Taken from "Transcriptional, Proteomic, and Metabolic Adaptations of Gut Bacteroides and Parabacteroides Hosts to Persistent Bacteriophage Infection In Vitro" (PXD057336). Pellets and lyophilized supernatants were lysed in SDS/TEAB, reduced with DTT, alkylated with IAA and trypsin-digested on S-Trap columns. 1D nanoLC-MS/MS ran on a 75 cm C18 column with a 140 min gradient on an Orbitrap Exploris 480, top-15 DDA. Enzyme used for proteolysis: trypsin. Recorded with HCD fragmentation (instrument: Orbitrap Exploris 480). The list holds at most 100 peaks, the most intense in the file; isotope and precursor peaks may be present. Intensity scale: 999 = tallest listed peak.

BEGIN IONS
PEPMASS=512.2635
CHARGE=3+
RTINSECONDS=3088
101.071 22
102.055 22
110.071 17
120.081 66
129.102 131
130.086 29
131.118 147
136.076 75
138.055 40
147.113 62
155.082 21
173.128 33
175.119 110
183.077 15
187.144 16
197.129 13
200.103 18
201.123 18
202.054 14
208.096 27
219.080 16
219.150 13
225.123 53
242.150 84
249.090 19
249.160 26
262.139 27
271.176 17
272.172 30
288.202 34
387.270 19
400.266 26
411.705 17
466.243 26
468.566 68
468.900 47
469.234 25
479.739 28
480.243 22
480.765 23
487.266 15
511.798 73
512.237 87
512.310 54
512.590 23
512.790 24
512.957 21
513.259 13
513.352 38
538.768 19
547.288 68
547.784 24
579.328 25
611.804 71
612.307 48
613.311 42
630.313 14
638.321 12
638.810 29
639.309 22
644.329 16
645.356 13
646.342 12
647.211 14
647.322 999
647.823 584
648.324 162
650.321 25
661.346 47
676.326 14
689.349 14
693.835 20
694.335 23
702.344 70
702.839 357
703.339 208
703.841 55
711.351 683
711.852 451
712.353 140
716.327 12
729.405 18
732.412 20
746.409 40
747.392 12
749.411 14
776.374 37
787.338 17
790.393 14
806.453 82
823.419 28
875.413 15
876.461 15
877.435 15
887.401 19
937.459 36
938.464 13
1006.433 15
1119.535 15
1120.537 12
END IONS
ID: IQAERFENC[Carbamidomethyl]VIR (very strong)
PTMs: carbamidomethylation on C9
Theoretical neutral mass: 1533.7722 Da
Precursor error: -2.3 ppm
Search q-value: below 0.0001
Fragment assignments:
175.12 y1
288.20 y2
387.27 y3
661.35 y5
790.39 y6
937.46 y7
547.29 y8(2+)
611.80 y9(2+)
647.32 y10(2+)
711.35 y11(2+)
242.15 b2
271.18 y2-NH3
538.77 y8-NH3(2+)
638.32 y10-H2O(2+)
638.81 y10-NH3(2+)
702.34 y11-H2O(2+)
702.84 y11-NH3(2+)
225.12 b2-NH3
200.10 internal-QA
101.07 Imm-Q
102.06 Imm-E
120.08 Imm-F
612.31 y9(2+)+i
639.31 y10-NH3(2+)+i
647.82 y10(2+)+i
648.32 y10(2+)+2i
703.34 y11-NH3(2+)+i
703.84 y11-NH3(2+)+2i
711.85 y11(2+)+i
712.35 y11(2+)+2i
938.46 y7+i